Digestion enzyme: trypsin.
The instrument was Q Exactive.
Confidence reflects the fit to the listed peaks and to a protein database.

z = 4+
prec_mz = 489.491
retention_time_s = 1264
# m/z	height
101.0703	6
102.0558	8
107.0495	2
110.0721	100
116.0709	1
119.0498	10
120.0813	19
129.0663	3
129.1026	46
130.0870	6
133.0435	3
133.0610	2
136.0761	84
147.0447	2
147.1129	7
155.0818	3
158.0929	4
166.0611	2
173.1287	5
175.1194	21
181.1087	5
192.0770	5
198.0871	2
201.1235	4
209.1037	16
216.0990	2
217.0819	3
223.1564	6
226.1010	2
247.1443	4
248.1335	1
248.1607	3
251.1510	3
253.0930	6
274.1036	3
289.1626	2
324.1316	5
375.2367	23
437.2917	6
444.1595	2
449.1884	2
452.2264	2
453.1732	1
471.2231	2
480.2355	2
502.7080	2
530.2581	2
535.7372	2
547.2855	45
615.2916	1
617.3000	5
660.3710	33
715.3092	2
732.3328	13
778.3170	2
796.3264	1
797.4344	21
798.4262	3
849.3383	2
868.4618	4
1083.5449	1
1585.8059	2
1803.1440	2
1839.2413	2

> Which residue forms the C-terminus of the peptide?
Arginine, R.

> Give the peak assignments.
m/z 175.1194: y1
m/z 375.2367: y3
m/z 547.2855: y5
m/z 660.3710: y6
m/z 797.4344: y7
m/z 868.4618: y8
m/z 615.2916: b5
m/z 158.0929: y1-NH3
m/z 530.2581: y5-NH3
m/z 535.7372: b9-NH3²⁺
m/z 173.1287: internal-TV-CO
m/z 181.1087: internal-AH-CO
m/z 198.0871: internal-NT-H2O
m/z 201.1235: internal-TV
m/z 209.1037: internal-AH
m/z 216.0990: internal-NT
m/z 217.0819: internal-DT
m/z 223.1564: internal-HI-CO
m/z 251.1510: internal-HI
m/z 253.0930: internal-HD
m/z 274.1036: internal-GDT
m/z 324.1316: internal-AHD
m/z 452.2264: internal-KAHD
m/z 453.1732: internal-AHDE
m/z 101.0703: imm. Q
m/z 102.0558: imm. E
m/z 110.0721: imm. H
m/z 136.0761: imm. Y

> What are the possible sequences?
YKAHDEQNTAHIGDTVR
Chance of being right: 99%
Other contenders: none